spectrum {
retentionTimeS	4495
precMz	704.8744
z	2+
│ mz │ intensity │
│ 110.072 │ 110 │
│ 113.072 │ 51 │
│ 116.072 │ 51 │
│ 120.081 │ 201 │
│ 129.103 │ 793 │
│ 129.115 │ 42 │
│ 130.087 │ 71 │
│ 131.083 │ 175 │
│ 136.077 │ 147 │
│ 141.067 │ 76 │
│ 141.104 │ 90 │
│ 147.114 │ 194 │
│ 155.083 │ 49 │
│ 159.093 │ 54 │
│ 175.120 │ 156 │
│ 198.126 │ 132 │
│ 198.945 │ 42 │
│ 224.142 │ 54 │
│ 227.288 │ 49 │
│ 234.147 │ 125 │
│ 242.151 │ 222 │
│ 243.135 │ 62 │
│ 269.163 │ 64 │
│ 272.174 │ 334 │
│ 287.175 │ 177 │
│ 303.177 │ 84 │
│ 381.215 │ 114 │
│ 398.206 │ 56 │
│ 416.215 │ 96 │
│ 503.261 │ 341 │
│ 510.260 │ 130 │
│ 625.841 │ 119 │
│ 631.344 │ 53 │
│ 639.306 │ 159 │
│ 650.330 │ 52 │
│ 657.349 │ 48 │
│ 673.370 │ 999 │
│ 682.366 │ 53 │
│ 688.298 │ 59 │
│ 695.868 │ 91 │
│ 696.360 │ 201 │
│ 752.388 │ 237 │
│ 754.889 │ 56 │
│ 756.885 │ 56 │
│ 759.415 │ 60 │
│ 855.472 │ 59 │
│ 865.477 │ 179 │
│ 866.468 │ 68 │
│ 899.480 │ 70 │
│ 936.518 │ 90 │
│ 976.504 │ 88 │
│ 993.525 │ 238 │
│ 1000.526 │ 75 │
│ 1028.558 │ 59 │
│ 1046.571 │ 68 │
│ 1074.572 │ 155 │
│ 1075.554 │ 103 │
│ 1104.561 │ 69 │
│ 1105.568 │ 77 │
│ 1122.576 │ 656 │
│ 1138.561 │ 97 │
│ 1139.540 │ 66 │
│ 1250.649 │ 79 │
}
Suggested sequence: [Carbamidomethyl]-TKEQILEEFSK - 0.80
Observed mass: 1407.734 Da
Peak identities: 129.103 is y1-H2O, 1122.576 is y9, 993.525 is y8, 752.388 is y6, 242.151 is internal QI, 120.081 is imm. F, 696.360 is p-NH3²⁺, 147.114 is y1, 865.477 is y7, 287.175 is b2, 131.083 is a1, 639.306 is y5, 510.260 is y4, 234.147 is y2, 625.841 is y10²⁺, 381.215 is y3, 416.215 is b3, 695.868 is p-H2O²⁺, 976.504 is y8-NH3, 1250.649 is y10, 1105.568 is y9-NH3, 130.087 is y1-NH3, 899.480 is b7, 1104.561 is y9-H2O, 269.163 is b2-H2O, 243.135 is internal LE, 398.206 is b3-H2O, 657.349 is b5

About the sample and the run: The sample comes from Homo sapiens. Sample conditions: material: RNA pull-down eluate; treatment: bait: biotinylated sense HILPS RNA. Proteolysis: trypsin. Run on Q Exactive, fragmented with HCD.